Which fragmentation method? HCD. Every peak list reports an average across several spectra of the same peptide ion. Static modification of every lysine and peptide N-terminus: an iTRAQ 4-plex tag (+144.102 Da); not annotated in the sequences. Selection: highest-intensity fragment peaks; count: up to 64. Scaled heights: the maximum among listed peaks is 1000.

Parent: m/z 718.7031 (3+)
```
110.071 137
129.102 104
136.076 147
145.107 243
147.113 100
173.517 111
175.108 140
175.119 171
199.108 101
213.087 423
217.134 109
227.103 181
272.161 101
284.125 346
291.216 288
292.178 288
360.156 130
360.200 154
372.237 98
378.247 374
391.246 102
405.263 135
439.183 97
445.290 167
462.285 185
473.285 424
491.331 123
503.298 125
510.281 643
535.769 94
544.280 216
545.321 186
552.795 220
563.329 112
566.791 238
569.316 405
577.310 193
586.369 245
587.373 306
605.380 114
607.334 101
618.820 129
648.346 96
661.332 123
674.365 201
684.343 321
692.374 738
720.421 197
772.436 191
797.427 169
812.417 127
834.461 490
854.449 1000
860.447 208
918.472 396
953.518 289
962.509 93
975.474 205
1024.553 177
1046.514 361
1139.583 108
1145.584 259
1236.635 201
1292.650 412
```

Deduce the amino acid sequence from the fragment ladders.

The precursor ion at m/z 718.7031 carries charge 3+, so its neutral mass is 2153.087 Da.

From the C-terminus, the y series, with water plus one proton (19.018) as its origin:
y1 175.119: +156.101 = R
y 569.316: +394.197 = an unassigned stretch
y 684.343: +115.027 = D
y 797.427: +113.084 = L/I
y 854.449: +57.022 = G
y 953.518: +99.069 = V
y 1024.553: +71.035 = A
y 1139.583: +115.030 = D
y 1236.635: +97.052 = P
Remainder from the last y ion to MH+: 917.46 = an unassigned stretch

b series (read from the N-terminus; start 1.007, a proton):
b1 292.178: +291.171 = F with the terminal +144.10
b2 405.263: +113.085 = L/I
b3 462.285: +57.022 = G
b4 563.329: +101.044 = T
b5 692.374: +129.045 = E
b7 918.472: +226.098 = maybe E + P; order not shown

Together the steps give FLGTE[226.098]PDAVGLD[394.197]R, with each open stretch written as its mass. Each L may be isoleucine.

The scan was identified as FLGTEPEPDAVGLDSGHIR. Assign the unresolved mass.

226.098 Da is PE, whose residues add up to 226.095.
394.197 Da is SGHI, whose residues add up to 394.196.
Calculated mass 2153.087 Da; observed 2153.087 Da.

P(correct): 0.99
Fragment assignments:
ion	m/z
y1	175.119
y5	569.316
y6	684.343
y7	797.427
y8	854.449
y9	953.518
y10	1024.553
y11	1139.583
y12	1236.635
y12^2	618.820
b1	292.178
b2	405.263
b3	462.285
b4	563.329
b5	692.374
b7	918.472
b4-H2O	545.321
b5-H2O	674.365
LGT internal	272.161
PDA internal	284.125
PEPD internal	439.183
imm. H	110.071
intact tag	145.107